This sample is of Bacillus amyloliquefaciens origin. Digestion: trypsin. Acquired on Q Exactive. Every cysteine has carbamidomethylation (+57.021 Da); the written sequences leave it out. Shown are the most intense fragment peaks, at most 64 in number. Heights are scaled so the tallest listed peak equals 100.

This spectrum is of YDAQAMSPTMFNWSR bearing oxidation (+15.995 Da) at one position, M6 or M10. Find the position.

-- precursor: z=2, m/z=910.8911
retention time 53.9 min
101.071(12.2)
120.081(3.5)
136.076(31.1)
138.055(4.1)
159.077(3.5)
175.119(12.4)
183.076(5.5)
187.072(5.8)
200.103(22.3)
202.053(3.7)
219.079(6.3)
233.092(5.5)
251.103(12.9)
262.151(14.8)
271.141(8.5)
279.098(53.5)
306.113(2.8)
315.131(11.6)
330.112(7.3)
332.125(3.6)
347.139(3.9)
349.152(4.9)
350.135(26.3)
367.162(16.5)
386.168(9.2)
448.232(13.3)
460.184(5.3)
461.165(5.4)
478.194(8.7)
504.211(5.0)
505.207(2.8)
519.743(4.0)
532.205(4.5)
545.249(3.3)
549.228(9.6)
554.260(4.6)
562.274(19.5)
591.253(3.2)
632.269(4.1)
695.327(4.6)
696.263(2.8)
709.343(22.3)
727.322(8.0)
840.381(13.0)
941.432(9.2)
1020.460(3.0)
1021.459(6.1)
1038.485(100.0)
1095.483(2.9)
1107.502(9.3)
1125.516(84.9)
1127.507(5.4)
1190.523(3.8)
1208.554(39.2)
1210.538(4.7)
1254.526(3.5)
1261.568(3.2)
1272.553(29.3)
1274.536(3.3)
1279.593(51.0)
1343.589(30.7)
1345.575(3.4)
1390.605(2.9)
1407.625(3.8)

Ion(s) y6 at 840.381, y8 at 1038.485 and y9 at 1125.516: match for M6, no match for M10. YDAQAM(+15.99)SPTMFNWSR, modified at M6.

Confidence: high, 99%
Peak identities:
- 101.071: imm Q
- 120.081: imm F
- 136.076: imm Y
- 159.077: internal DA-CO
- 175.119: y1
- 187.072: internal DA
- 200.103: internal AQ
- 219.079: internal AM(+15.99)
- 251.103: a2
- 262.151: y2
- 271.141: internal AQA
- 279.098: b2
- 306.113: internal AM(+15.99)S
- 315.131: internal DAQ
- 332.125: b3-H2O
- 347.139: internal QAM(+15.99)
- 350.135: b3
- 386.168: internal DAQA
- 448.232: y3
- 460.184: b4-H2O
- 461.165: b4-NH3
- 478.194: b4
- 519.743: y8++
- 532.205: b5-NH3
- 545.249: y4-NH3
- 549.228: b5
- 554.260: y9-H2O++
- 562.274: y4
- 632.269: b6-CH4SO
- 696.263: b6
- 709.343: y5
- 727.322: y12-H2O++
- 840.381: y6
- 941.432: y7
- 1021.459: y8-NH3
- 1038.485: y8
- 1107.502: y9-H2O
- 1125.516: y9
- 1208.554: y10-CH4SO
- 1272.553: y10
- 1279.593: y11-CH4SO
- 1343.589: y11